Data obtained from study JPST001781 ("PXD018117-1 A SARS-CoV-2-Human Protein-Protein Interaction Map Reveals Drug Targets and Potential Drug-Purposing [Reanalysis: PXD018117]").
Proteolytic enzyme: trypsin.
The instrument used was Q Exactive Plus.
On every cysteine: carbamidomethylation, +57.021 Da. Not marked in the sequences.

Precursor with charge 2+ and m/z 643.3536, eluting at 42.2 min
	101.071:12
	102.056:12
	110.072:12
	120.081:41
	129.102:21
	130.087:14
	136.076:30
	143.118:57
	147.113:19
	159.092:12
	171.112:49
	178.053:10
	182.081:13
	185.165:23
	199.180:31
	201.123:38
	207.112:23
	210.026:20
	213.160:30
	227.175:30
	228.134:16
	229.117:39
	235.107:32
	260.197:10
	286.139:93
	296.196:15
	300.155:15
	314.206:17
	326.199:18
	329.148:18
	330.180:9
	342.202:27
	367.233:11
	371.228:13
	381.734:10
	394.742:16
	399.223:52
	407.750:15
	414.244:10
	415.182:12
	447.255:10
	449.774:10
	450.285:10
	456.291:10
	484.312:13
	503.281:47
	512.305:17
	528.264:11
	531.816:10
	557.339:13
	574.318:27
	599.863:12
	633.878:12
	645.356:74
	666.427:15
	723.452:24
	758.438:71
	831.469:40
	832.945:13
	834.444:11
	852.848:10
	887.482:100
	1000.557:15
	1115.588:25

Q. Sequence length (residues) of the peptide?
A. Its length is 13 residues.

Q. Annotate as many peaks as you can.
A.
y1 +K: 147.113
y5: 503.281
y6 +A: 574.318
y7 +A: 645.356
y8 +L: 758.438
y9 +E: 887.482
y10 +I: 1000.557
y11 +D: 1115.588
b2 +GL: 171.112
b3 +D: 286.139
b4 +I: 399.223
b5 +E: 528.264
y1-H2O: 129.102
y1-NH3: 130.087
y2-NH3: 201.123
y3-NH3: 314.206
a2: 143.118
a4: 371.228
int LD: 229.117
int DLA: 300.155
int LDI: 342.202
imm. E: 102.056

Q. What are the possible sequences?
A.
* GLDIELAAGDLAK | 0.99

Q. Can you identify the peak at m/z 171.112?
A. The signal at m/z 171.112 is annotated b2: the first 2 residues (GL), charge 1+.

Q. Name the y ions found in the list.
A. y1, y5, y6, y7, y8, y9, y10 and y11.